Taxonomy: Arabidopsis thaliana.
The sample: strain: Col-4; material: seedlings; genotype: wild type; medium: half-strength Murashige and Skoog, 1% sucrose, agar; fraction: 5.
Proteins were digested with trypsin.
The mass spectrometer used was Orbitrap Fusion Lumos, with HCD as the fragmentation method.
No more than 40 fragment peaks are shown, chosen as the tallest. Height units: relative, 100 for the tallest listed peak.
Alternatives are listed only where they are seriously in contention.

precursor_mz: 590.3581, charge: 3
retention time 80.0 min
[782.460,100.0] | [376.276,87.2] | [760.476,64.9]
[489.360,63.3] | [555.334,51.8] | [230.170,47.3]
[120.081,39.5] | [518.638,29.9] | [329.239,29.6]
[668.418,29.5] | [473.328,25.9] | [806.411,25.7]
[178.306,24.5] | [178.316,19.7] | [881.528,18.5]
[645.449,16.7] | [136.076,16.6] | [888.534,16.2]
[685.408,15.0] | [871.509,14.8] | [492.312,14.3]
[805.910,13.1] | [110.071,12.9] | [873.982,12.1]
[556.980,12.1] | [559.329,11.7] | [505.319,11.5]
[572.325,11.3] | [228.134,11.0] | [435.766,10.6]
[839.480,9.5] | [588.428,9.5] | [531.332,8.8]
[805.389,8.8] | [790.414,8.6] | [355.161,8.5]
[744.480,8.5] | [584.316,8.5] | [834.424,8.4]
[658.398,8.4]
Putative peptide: [+229.1629]-VPELNVQN[+0.9840]GVLK[+229.1629]
Certainty: high, 99%
Alternative assignments: -
PTMs: a TMT 6/10/11-plex tag on the N-terminus, deamidation on N8 and a TMT 6/10/11-plex tag on K12 | Calculated mass: 1768.0500 Da | Precursor mass error: +1.4 ppm | Share of listed intensity explained: 59% | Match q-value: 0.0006 | Precursor neutral mass: 1768.052 Da | Order not shown by the fragments: P2-E3
Assignments: y1+ 376.276; y2+ 489.360; y3+ 588.428; y4+ 645.449; y5+ 760.476; y6+ 888.534; b1+ 329.239; b3+ 555.334; b4+ 668.418; b5+ 782.460; b6+ 881.528; y6-NH3+ 871.509; int. LN 228.134; cleaved tag 230.170